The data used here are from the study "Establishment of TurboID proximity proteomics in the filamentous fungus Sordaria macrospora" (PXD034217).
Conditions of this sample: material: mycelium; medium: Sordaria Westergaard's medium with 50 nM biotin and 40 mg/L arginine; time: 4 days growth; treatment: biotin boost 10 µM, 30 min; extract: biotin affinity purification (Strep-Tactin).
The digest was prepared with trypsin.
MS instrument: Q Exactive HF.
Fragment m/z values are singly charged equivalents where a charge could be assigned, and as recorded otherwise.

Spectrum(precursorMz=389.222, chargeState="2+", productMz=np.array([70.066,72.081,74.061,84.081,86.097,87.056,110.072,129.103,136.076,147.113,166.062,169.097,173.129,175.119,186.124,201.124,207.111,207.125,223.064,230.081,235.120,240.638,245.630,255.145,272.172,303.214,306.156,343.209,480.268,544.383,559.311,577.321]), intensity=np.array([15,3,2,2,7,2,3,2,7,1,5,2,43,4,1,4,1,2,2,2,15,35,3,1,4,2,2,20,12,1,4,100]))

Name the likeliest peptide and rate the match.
{"SIPHAPR": "98%"}

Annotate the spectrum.
577.321: y5
173.129: a2
240.638: y4 2+
343.209: y3
235.120: internal PH
70.066: imm. P
480.268: y4
86.097: imm. L/I
201.124: b2
272.172: y2
175.119: y1
110.072: imm. H
169.097: internal AP
306.156: internal PHA
207.125: internal PH-CO
255.145: y2-NH3